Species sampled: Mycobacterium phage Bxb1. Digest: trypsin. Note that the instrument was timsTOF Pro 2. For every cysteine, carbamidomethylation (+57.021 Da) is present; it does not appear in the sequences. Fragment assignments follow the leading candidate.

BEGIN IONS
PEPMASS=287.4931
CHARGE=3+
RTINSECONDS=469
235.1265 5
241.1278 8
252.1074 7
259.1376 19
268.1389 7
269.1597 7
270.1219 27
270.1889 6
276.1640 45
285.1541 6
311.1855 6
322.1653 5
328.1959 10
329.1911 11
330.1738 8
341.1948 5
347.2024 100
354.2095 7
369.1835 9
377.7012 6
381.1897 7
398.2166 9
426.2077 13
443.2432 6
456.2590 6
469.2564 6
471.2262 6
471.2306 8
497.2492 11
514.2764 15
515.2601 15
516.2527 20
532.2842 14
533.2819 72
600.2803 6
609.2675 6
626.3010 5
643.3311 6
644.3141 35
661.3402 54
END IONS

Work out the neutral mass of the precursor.
859.457 Da, calculated as (m/z − 1.00728) × 3.

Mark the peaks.
276.1640	y2
347.2024	y3
533.2819	y4
661.3402	y5
328.1959	b3
514.2764	b4
259.1376	y2-NH3
329.1911	y3-H2O
330.1738	y3-NH3
516.2527	y4-NH3
643.3311	y5-H2O
644.3141	y5-NH3
322.1653	y5-H2O 2+
497.2492	b4-NH3

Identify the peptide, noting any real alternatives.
{"AKQWATR": "90%"}

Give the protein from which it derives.
Minor tail protein (25, Q9B096), residues 497 to 503.

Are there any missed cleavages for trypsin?
n = 1; after K2.

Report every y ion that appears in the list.
y2, y3, y4 and y5.

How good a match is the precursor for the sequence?
That is an error of -10.4 ppm, since the calculated m/z is 287.4961.